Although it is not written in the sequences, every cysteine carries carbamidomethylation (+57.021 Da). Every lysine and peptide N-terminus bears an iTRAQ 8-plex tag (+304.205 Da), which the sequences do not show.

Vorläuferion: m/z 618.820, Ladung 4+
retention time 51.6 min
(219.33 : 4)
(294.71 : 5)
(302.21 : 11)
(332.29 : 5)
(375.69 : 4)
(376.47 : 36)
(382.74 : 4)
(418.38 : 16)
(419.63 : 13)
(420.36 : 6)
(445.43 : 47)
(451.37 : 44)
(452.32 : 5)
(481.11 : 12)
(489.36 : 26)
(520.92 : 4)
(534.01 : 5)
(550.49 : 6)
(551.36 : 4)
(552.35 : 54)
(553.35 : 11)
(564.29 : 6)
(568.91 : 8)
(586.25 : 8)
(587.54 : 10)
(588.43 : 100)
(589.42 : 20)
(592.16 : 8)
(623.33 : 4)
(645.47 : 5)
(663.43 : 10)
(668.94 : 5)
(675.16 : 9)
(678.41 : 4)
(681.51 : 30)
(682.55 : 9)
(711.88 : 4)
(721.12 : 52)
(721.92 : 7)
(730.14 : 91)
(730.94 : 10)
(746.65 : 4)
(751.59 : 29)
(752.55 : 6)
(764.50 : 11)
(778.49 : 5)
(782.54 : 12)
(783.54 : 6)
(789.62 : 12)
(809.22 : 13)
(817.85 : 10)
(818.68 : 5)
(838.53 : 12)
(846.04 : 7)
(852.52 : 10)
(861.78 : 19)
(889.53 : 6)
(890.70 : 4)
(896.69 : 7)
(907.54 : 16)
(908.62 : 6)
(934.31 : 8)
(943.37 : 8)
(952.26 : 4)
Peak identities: 376.47: b4^2+, 418.38: b1, 451.37: y1, 452.32: y1 13C, 489.36: b2, 550.49: y7^2+, 552.35: y2, 553.35: y2 13C, 588.43: b3, 589.42: b3 13C, 663.43: y3-H2O, 678.41: b9-H2O^2+, 681.51: y3 or y9^2+, 751.59: b4, 752.55: b4 13C, 764.50: y4-H2O, 782.54: y4, 783.54: y4 13C, 789.62: b11^2+, 817.85: y11^2+, 838.53: b5, 846.04: b12^2+, 852.52: y12-H2O^2+, 861.78: y12^2+, 943.37: y13^2+
Best candidate: IAVYSCP(ox)FDGM(ox)ITETK
Reliability: medium

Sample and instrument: The sample originates from Rattus rattus. Sample details: material: INS-1E insulinoma cells; strain: INS-1E. Digest: trypsin. Run on LTQ Orbitrap Velos, fragmented with CID. The fragment scans are low resolution (about ±0.5 m/z).